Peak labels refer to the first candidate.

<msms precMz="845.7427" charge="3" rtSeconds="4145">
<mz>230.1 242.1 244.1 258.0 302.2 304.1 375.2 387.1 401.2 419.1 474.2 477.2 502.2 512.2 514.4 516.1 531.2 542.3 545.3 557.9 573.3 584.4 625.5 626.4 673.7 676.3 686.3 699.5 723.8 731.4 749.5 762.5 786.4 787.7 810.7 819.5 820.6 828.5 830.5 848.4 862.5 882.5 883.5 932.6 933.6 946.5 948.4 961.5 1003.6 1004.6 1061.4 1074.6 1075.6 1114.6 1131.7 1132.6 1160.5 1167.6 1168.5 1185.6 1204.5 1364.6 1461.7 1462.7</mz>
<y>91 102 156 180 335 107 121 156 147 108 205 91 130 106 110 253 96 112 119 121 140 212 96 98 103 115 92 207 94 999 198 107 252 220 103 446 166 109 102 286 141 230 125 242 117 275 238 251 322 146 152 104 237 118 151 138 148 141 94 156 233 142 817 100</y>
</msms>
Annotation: 302.2: y_2+ +FK(+8), 401.2: y_3+ +V, 514.4: y_4+ +L, 699.5: y_6+ +GQ, 786.4: y_7+ +S, 946.5: y_8+ +C(cam), 1075.6: y_9+ +E, 1204.5: y_10+ +E, 1364.6: y_11+ +C(cam), 1461.7: y_12+ +P, 474.2: b_5+, 573.3: b_6+ +V, 848.4: b_9+ +FGA, 961.5: b_10+ +L, 1074.6: b_11+ +L, 830.5: b_9-H2O+, 545.3: a_6+, 1462.7: y_12+ isotope
Peptide: VADGMVFGALLPC(cam)EEC(cam)SGQLVFK(+8)
Confidence: 0.99
Chemical formula: C105[13C]6H175N25[15N]2O34S3 | Mass error: -1.4 ppm | Explained intensity: 34% | Protein match: Poly [ADP-ribose] polymerase 1 (PARP1, P09874) | Residues: 283-305 | Measured neutral mass: 2534.206 Da | Order taken from the database: V1-M5, F7-A9, G18-Q19, F22-K23

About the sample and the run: The sample was obtained from Homo sapiens. The sample: strain: HEK293 Flp-In T-REx; material: whole cell lysate; medium: SILAC DMEM high glucose with 10% dialyzed FBS; time: 72 h after siRNA transfection; silac mix: TRABD siRNA versus non-targeting siRNA. Digestion: trypsin. Peptides were fragmented with HCD and the spectra were recorded on Orbitrap Ascend. Low-resolution MS/MS; allow 0.5 m/z on fragment masses.